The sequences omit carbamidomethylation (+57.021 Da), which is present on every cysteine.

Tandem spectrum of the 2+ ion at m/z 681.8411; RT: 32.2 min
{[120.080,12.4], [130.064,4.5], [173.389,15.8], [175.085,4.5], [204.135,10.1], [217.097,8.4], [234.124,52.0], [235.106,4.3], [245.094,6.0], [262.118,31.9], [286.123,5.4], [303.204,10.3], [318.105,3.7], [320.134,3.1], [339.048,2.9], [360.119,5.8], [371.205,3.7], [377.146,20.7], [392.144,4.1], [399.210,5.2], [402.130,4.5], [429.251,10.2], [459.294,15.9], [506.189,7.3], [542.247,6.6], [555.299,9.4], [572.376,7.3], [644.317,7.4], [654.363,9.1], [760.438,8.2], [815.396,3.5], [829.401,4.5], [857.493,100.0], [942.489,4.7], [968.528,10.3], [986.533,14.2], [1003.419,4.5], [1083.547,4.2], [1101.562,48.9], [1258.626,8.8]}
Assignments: 857.493: y9, 234.124: a2, 1101.562: y11, 262.118: b2, 377.146: b3, 459.294: y5, 986.533: y10, 120.080: imm F, 303.204: y3, 429.251: y9^2+, 204.135: y2, 555.299: internal PGMIGV, 760.438: y8, 506.189: b4, 572.376: y6, 245.094: b2-NH3, 360.119: b3-NH3, 286.123: internal PGM, 399.210: internal PGMI, 1083.547: y11-H2O, 392.144: internal FDQ[Deamidated]
Top hit: NFDQ[Deamidated]PGMIGVVGK
Estimated confidence: 99%
Molecular formula: C60H95N15O19S; Explained intensity: 77%; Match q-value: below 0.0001; Source protein: D-3-phosphoglycerate dehydrogenase (serA, A0A0D8FW32); Location: 455-467; Organism: Ferrimicrobium acidiphilum; Measured neutral mass: 1361.668 Da; Residues the ladder does not order: N1-F2, G6-M7, G9-V10, G12-K13

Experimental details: organism=Ferrimicrobium acidiphilum DSM 19497. The sample: run type: fraction series; strain: DSM 19497; material: cells; fraction: basic reverse phase fraction 08. The digesting enzyme was trypsin. MS/MS on Orbitrap Fusion, fragmentation by HCD.